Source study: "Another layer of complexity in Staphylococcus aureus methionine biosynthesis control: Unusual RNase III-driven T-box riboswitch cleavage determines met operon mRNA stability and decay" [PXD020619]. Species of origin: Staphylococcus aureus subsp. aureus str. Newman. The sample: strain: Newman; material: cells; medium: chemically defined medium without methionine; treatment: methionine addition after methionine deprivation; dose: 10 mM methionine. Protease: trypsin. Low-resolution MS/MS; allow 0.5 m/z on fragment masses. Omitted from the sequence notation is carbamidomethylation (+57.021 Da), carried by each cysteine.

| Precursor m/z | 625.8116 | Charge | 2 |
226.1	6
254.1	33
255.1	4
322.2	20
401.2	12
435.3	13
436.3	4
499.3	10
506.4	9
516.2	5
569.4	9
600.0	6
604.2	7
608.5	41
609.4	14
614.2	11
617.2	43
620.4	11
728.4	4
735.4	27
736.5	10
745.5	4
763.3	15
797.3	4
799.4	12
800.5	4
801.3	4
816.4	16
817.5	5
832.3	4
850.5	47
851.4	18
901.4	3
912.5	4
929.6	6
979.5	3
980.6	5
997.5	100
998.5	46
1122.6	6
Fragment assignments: 322.2: y2 +FR, 435.3: y3 +L, 506.4: y4 +A, 620.4: y5 +N, 735.4: y6 +D, 850.5: y7 +D, 997.5: y8 +F, 254.1: b2 +(+26)-IN, 401.2: b3 +F, 516.2: b4 +D, 745.5: b6 +DN, 816.4: b7 +A, 929.6: b8 +L, 832.3: y7-H2O, 979.5: y8-H2O, 980.6: y8-NH3, 499.3: b4-NH3, 614.2: b5-NH3, 728.4: b6-NH3, 799.4: b7-NH3, 912.5: b8-NH3, 226.1: a2, 901.4: a8, 617.2: precursor-H2O++, 436.3: y3 13C, 736.5: y6 13C, 800.5: b7-NH3 13C, 817.5: b7 13C, 851.4: y7 13C, 998.5: y8 13C
Rank 1: (+26)-INFDDNALFR
ID confidence: 0.30
Neutral mass: 1249.609 Da